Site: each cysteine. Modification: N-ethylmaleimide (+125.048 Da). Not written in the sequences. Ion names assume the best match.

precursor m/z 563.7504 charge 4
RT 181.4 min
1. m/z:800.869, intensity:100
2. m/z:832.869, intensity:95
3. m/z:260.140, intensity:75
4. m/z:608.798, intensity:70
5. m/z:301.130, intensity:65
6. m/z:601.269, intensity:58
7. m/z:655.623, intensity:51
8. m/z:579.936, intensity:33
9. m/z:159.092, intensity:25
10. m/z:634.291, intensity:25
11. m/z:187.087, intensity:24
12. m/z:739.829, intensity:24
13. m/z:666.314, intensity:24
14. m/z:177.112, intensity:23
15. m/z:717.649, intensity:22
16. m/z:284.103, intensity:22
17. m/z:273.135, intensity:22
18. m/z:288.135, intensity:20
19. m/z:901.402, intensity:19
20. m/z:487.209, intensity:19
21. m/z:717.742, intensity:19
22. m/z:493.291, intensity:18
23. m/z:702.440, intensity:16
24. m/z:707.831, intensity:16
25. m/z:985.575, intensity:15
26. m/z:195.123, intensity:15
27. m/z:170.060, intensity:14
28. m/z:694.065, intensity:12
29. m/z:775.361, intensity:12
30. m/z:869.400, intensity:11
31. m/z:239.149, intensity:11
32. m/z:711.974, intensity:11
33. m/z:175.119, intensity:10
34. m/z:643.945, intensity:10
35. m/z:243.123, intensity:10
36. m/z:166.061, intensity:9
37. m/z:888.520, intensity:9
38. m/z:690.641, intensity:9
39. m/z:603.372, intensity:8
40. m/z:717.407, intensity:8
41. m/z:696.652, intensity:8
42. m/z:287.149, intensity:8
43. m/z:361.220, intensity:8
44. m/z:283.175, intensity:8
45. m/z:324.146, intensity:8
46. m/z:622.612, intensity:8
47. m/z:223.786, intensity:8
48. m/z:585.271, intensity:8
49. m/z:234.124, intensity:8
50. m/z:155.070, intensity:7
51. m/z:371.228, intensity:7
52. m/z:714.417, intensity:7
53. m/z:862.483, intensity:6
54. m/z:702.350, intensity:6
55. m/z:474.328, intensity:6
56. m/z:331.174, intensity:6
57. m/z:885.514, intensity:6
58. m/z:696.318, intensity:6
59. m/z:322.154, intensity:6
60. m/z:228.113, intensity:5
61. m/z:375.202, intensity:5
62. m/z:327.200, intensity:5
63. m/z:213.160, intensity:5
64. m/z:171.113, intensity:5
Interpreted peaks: 175.12 y1 +R | 361.22 y3 +VS | 775.36 y5 +WC | 608.80 y9(2+) | 666.31 y10(2+) +D | 739.83 y11(2+) +M(ox) | 832.87 y12(2+) +W | 901.40 y13(2+) +H | 601.27 y13(3+) | 655.62 y14(3+) +Y | 717.65 y15(3+) +W | 288.14 b2 +TW | 707.83 y11-CH4SO(2+) | 800.87 y12-CH4SO(2+) | 869.40 y13-CH4SO(2+) | 260.14 a2 | 171.11 internal GI | 273.14 internal YH-CO | 301.13 internal YH | 324.15 internal HW | 487.21 internal WYH | 159.09 imm. W
Best match: TWYHWM(ox)DGIRDWCVSR
Confidence: confident
PTMs: oxidation on M6 | Elemental formula: C102H138N28O27S2 | Precursor mass error: -0.1 ppm | Bond coverage: 10 of 15 | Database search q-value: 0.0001 | Measured neutral mass: 2250.972 Da | Stretches of unproven order: G8-D11, W12-C13, V14-S15

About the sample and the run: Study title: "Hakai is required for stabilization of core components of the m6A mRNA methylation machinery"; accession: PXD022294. In terms of species, the sample is from Drosophila melanogaster. Conditions of this sample: strain: S2R+; material: cells; genotype: control knockdown (lacZ dsRNA). Digested with trypsin. MS/MS on Q Exactive Plus, fragmentation by HCD.